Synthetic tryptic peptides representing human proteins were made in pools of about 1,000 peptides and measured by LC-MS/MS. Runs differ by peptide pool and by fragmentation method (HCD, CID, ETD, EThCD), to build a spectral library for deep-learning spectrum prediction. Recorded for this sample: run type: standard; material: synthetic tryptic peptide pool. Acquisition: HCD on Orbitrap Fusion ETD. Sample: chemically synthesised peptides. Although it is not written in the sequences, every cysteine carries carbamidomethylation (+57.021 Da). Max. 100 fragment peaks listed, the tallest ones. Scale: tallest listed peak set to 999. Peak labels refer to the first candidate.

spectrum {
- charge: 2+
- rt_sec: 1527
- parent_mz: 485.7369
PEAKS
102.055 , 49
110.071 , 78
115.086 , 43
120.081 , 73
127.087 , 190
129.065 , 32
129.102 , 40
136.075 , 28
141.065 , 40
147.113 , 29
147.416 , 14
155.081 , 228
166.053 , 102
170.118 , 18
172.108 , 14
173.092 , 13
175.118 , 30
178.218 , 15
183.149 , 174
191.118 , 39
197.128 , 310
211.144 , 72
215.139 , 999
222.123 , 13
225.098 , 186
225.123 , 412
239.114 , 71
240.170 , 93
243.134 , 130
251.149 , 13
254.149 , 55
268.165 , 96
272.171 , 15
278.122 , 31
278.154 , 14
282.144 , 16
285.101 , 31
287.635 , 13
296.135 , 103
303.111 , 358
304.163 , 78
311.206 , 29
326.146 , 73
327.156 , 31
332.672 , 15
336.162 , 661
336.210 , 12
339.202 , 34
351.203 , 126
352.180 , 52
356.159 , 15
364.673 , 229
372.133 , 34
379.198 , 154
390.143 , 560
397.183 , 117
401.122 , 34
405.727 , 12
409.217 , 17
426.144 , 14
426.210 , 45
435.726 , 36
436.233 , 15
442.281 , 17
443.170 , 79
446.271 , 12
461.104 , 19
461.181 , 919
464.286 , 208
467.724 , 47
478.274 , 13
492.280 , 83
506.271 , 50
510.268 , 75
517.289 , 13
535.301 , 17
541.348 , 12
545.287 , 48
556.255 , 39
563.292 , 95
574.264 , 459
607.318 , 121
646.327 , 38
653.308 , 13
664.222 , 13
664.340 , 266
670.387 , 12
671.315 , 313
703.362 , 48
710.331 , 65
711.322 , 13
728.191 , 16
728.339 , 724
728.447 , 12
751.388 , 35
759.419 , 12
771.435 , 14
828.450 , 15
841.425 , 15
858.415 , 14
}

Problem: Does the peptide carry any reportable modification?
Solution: Yes. Mods: oxidation on M9.

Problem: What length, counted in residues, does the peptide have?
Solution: 9 residues.

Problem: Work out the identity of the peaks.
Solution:
166.053 → y1
303.111 → y2
390.143 → y3
461.181 → y4
574.264 → y5
287.635 → y5^2
671.315 → y6
336.162 → y6^2
728.339 → y7
364.673 → y7^2
841.425 → y8
243.134 → b2
239.114 → y2-CH4SO
285.101 → y2-H2O
326.146 → y3-CH4SO
372.133 → y3-H2O
397.183 → y4-CH4SO
443.170 → y4-H2O
510.268 → y5-CH4SO
556.255 → y5-H2O
607.318 → y6-CH4SO
653.308 → y6-H2O
304.163 → y6-CH4SO^2
327.156 → y6-H2O^2
664.340 → y7-CH4SO
710.331 → y7-H2O
332.672 → y7-CH4SO^2
225.123 → b2-H2O
282.144 → b3-H2O
379.198 → b4-H2O
492.280 → b5-H2O
102.055 → a1
215.139 → a2
127.087 → int(GP-CO)
155.081 → int(GP)
183.149 → int(PL-CO)
211.144 → int(PL)
225.098 → int(SH)
268.165 → int(LGP)
278.122 → int(ASH-H2O)
296.135 → int(ASH)
339.202 → int(GPLA)
409.217 → int(LASH)
506.271 → int(PLASH)
110.071 → H immonium
711.322 → y7-H2O isotope

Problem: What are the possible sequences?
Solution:
1. ELGPLASHM(+15.99), confident, 99%

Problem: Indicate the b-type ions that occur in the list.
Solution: b2.

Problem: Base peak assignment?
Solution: The peak at m/z 215.139 comes from a2, that is, the first 2 residues (EL), charge 1+, minus CO.